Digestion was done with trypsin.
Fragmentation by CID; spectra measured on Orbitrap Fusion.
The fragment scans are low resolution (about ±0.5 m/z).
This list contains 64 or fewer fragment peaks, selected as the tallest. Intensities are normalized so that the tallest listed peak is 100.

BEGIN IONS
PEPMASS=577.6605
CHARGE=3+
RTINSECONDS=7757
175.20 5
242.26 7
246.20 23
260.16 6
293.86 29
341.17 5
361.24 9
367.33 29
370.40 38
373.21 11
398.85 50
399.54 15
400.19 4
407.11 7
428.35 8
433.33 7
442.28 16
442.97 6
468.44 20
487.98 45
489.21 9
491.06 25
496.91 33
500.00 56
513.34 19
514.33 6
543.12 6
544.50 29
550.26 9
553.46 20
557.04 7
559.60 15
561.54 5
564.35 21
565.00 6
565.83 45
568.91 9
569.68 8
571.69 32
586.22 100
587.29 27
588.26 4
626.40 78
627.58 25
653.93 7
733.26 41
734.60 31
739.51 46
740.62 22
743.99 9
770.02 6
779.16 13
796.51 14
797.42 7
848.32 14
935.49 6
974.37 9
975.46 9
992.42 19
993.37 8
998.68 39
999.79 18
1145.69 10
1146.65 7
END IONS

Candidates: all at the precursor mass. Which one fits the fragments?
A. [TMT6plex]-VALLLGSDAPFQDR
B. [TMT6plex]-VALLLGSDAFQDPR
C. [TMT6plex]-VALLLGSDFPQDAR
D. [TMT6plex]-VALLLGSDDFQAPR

C = [TMT6plex]-VALLLGSDFPQDAR. Matched ions (b and y): 16 for A, 15 for B, 21 for C and 15 for D.

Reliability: 99%
Annotation: y1 175.20 | y2 246.20 | y5^2+ 293.86 | y3 361.24 | y6^2+ 367.33 | b5^2+ 370.40 | b6^2+ 398.85 | b2 400.19 | b7-H2O^2+ 433.33 | b7^2+ 442.28 | y8^2+ 468.44 | b8-H2O^2+ 491.06 | y9^2+ 496.91 | b8^2+ 500.00 | b3 513.34 | b3 iso1 514.33 | y10^2+ 553.46 | b9-H2O^2+ 564.35 | precursor-H2O^3+ 571.69 | y5 586.22 | y5 iso1 587.29 | b4 626.40 | b4 iso1 627.58 | y6 733.26 | b12-H2O^2+ 734.60 | b5 739.51 | b5 iso1 740.62 | b13-H2O^2+ 770.02 | b13^2+ 779.16 | b6 796.51 | b6 iso1 797.42 | y7 848.32 | y8 935.49 | y9 992.42 | y9 iso1 993.37 | b8 998.68 | b8 iso1 999.79 | b9 1145.69 | b9 iso1 1146.65